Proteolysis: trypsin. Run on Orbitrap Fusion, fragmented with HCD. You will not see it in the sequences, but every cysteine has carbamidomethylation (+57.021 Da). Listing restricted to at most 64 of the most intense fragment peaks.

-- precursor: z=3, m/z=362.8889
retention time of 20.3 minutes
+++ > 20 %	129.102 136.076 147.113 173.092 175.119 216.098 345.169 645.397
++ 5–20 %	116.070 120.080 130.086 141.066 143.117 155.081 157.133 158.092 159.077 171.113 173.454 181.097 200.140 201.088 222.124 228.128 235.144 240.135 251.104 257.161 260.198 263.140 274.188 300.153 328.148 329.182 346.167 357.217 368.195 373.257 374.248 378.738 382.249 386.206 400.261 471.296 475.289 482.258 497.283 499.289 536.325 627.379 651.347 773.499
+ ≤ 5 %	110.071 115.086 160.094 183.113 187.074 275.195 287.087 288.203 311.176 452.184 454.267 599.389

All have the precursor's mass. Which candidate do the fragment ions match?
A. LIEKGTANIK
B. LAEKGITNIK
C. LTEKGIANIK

LAEKGITNIK, option B. Compare the matched b and y ions: 3 for A, 7 for B and 3 for C.

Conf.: high
Interpreted peaks:
129.10 → y1-H2O
645.40 → y6
147.11 → y1
130.09 → y1-NH3
475.29 → y4
157.13 → a2
260.20 → y2
773.50 → y7
471.30 → a5
499.29 → b5
627.38 → y6-H2O
482.26 → b5-NH3
378.74 → y7-NH3²⁺
357.22 → b7²⁺